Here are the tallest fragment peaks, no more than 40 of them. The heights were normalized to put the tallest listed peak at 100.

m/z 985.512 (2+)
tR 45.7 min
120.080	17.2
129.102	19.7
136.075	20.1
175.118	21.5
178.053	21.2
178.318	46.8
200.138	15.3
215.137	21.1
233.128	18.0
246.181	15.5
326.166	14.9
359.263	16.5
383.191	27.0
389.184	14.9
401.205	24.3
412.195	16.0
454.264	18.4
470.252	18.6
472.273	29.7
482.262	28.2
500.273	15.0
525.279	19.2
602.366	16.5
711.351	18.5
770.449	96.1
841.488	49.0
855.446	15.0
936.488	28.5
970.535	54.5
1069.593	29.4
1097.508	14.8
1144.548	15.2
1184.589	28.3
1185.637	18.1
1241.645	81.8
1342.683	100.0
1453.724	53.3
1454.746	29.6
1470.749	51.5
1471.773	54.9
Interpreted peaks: 246.181: y2 +VK, 359.263: y3 +I, 602.366: y5 +GW, 770.449: y7 +PA, 841.488: y8 +A, 970.535: y9 +E, 1069.593: y10 +V, 1241.645: y12 +GD, 1342.683: y13 +T, 1470.749: y14 +Q, 401.205: b4, 500.273: b5 +V, 129.102: y1-H2O, 1453.724: y14-NH3, 855.446: y17-H2O++, 326.166: b3-H2O, 383.191: b4-H2O, 482.262: b5-H2O, 711.351: b7-H2O, 215.137: a2, 472.273: a5, 412.195: int(PAGW), 525.279: int(PAGWI)
Putative IDs:
* ELTGVQTGDVEAPAGWIVK | confident, 99%
PTMs: none
Molecular formula: C88H140N22O29
Calculated mass: 1969.0157 Da
Bonds covered: 11 of 18
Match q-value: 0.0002
Precursor neutral mass: 1969.009 Da
Order not fixed by the main ion series: E1-G4, G8-D9, P13-A14, G15-W16, V18-K19

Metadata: The digesting enzyme was trypsin. Run on LTQ Orbitrap Elite, fragmented with HCD.